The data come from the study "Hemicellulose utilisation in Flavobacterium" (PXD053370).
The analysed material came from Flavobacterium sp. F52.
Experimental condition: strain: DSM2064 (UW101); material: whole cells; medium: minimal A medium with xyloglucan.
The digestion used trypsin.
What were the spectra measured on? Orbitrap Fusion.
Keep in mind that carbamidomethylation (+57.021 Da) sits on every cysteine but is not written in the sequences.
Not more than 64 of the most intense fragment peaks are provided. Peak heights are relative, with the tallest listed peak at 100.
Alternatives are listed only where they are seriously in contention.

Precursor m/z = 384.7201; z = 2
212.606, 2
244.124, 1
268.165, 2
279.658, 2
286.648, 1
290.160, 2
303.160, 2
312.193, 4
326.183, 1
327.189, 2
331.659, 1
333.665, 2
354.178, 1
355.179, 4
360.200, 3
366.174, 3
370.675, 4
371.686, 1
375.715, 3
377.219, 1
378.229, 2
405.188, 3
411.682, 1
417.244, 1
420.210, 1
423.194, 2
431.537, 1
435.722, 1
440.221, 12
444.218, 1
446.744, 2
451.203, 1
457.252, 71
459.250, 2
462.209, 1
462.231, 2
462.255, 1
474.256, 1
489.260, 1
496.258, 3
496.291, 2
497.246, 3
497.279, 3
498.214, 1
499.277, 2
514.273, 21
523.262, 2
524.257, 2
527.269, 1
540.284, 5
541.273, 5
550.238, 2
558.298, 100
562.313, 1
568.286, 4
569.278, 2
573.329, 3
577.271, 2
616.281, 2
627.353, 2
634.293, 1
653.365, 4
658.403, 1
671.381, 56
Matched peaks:
y5++	279.658
b3	312.193
y6-H2O++	327.189
y3	360.200
parent-H2O++	375.715
y4-NH3	440.221
y4	457.252
y5-H2O	540.284
y5-NH3	541.273
y5	558.298
y6-H2O	653.365
y6	671.381
Leading candidate: PITPGQR (good, 95%)
Modifications: none | Calculated mass: 767.4290 Da | Precursor error: -4.3 ppm | Observed mass: 767.426 Da | Order taken from the database: G5-R7